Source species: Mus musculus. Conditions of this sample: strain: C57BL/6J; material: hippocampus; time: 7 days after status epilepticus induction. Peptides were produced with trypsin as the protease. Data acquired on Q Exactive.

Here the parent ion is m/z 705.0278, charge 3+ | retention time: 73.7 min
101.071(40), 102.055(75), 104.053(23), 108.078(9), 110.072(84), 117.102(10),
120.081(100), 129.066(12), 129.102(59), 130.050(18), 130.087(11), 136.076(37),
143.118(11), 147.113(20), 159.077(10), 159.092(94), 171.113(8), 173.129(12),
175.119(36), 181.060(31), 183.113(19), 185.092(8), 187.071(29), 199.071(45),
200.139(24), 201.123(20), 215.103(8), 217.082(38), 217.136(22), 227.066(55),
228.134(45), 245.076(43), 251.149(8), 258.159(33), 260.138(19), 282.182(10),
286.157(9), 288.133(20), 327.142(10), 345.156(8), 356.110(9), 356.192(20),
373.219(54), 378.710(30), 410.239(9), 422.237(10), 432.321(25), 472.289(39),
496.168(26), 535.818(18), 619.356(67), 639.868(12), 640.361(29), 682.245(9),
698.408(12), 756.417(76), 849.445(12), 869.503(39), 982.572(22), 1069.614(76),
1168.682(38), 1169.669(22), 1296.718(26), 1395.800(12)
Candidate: EDEGTWVQVSLLHFVPTR, 0.99
Calculated mass: 2112.0640 Da; Error: -1.2 ppm; Bond coverage: 12 of 17; Organism: Mus musculus
Peak identities:
y(1)	175.119
y(3)	373.219
y(4)	472.289
y(5)	619.356
y(6)	756.417
y(6)²⁺	378.710
y(7)	869.503
y(8)	982.572
y(9)	1069.614
y(10)	1168.682
y(11)	1296.718
y(12)	1395.800
y(12)²⁺	698.408
b(2)	245.076
y(2)-H2O	258.159
y(3)-NH3	356.192
y(4)-NH3²⁺	228.134
y(11)-H2O²⁺	639.868
y(11)-NH3²⁺	640.361
b(2)-H2O	227.066
b(3)-H2O	356.110
a(1)	102.055
a(2)	217.082
int. GT	159.077
int. SL-CO	173.129
int. SL-H2O	183.113
int. EG	187.071
int. SL	201.123
int. LH	251.149
int. TW-CO	260.138
int. WV	286.157
int. TW	288.133
int. GTW-H2O	327.142
int. GTW	345.156
Imm-Q	101.071
Imm-H	110.072
Imm-F	120.081
Imm-W	159.092